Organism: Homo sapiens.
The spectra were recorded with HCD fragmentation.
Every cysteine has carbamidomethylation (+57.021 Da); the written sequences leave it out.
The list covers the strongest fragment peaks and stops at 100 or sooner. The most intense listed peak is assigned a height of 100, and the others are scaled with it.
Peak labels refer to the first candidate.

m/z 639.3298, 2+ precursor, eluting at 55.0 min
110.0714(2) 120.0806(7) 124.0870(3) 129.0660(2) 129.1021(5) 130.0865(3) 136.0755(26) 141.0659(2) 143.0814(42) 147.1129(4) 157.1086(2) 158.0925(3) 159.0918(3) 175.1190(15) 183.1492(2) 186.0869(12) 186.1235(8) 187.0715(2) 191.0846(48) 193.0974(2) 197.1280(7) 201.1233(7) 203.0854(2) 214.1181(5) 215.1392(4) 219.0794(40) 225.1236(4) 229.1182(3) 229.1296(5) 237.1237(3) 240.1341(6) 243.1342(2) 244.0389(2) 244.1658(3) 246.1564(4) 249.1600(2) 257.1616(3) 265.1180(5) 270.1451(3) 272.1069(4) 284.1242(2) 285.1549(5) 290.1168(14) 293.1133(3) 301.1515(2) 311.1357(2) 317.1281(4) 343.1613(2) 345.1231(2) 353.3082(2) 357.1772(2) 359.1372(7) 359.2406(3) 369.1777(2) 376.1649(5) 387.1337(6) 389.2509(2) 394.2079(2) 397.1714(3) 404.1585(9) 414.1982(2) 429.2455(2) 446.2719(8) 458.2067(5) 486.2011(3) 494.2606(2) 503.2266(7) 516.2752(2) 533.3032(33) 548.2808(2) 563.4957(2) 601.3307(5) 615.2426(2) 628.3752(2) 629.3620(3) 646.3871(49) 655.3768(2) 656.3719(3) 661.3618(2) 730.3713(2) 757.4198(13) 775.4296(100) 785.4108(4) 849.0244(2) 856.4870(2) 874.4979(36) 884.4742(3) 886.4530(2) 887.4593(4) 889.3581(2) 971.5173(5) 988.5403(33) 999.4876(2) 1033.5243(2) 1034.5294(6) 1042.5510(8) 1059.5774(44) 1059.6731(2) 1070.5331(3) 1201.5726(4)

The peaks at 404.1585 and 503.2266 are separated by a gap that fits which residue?
That is a gap of 99.0681, so it matches valine (V) (residue mass 99.0684).

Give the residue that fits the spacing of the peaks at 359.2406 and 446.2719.
Peak-to-peak difference 87.0313; matches serine (S), residue mass 87.0320.

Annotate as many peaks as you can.
y1 at 175.1190; y2 at 246.1564; y3 at 359.2406; y4 at 446.2719; y5 at 533.3032; y6 at 646.3871; y7 at 775.4296; y8 at 874.4979; y9 at 988.5403; y10 at 1059.5774; b2 at 219.0794; b3 at 290.1168; b4 at 404.1585; b5 at 503.2266; y1-H2O at 157.1086; y1-NH3 at 158.0925; y2-NH3 at 229.1296; y4-NH3 at 429.2455; y5-NH3 at 516.2752; y6-H2O at 628.3752; y6-NH3 at 629.3620; y7-H2O at 757.4198; y8-H2O at 856.4870; y9-NH3 at 971.5173; y10-NH3 at 1042.5510; b3-H2O at 272.1069; b4-NH3 at 387.1337; b5-NH3 at 486.2011; b6-NH3 at 615.2426; a2 at 191.0846; a4 at 376.1649; internal AN at 186.0869; internal NV-CO at 186.1235; internal LS at 201.1233; internal MA at 203.0854; internal NV at 214.1181; internal EL-CO at 215.1392; internal EL-H2O at 225.1236; internal VE at 229.1182; internal EL at 243.1342; internal ANV at 285.1549; internal MAN at 317.1281; internal NVE at 343.1613; internal ANVE at 414.1982

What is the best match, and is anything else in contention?
SMANVELSSLAR
Confidence: confident, 99%
Alternatives: none close